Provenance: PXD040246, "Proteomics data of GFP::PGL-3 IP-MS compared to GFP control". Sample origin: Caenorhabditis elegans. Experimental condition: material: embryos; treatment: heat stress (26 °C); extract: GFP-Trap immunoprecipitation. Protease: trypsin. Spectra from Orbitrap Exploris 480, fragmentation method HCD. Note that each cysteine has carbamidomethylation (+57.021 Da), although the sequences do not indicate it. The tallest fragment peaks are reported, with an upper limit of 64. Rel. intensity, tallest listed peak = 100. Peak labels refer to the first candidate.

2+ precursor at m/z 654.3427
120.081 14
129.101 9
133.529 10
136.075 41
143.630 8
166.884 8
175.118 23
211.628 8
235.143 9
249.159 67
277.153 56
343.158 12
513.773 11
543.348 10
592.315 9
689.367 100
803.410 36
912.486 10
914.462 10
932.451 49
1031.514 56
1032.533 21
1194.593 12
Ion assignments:
175.12,y1+
592.32,y5+
689.37,y6+
803.41,y7+
932.45,y8+
1031.51,y9+
1194.59,y10+
277.15,b2+
249.16,a2+
343.16,internal-VEN
120.08,Imm-F
136.08,Imm-Y
Putative peptide: LYVENPGFNVR
P(correct): 99%
Formula: C60H90N16O17
Mass error: +3.0 ppm
Bonds covered: 7 of 10
Source protein: Endocytosis protein RME-8 (rme-8, G5ED36)
Species: Caenorhabditis elegans
Neutral mass: 1306.671 Da